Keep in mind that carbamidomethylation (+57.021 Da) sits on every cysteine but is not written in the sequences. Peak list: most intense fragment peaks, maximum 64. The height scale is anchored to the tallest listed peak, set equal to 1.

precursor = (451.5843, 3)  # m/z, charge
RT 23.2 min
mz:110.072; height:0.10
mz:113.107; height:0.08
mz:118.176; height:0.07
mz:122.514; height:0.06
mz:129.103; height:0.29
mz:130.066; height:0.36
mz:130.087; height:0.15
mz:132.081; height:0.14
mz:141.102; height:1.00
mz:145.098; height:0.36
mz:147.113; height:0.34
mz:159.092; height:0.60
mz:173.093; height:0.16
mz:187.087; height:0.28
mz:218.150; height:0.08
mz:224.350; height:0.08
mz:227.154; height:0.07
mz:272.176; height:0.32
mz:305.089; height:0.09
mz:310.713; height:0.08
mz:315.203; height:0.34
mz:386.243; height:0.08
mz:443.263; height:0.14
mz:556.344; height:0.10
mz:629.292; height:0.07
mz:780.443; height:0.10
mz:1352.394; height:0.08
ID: LWTATSHLGAPAK - confident, 99%
Modified residues: none | Elemental formula: C62H97N17O17 | Theoretical neutral mass: 1351.7248 Da | Cleavages seen: 7 of 12 | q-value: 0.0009 | From protein: Uncharacterized protein (SMACR_08187, A0A8S8ZLK3) | Position in protein: 485-497 | Species: Sordaria macrospora | Order not shown by the fragments: L1-T5, S6-H7
Matched peaks:
  110.072 imm. H
  129.103 y1-18
  130.087 y1-17
  145.098 int. TA-28
  147.113 y1
  159.092 imm. W
  173.093 int. TA
  218.150 y2
  272.176 a2
  315.203 y3
  386.243 y4
  443.263 y5
  556.344 y6
  780.443 y8

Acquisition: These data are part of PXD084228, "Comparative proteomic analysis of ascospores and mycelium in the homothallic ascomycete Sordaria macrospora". Sample source (organism): Sordaria macrospora. The sample: genotype: wild type; medium: SWG medium. Cleaved with trypsin. How were the spectra acquired? On Q Exactive HF, using HCD.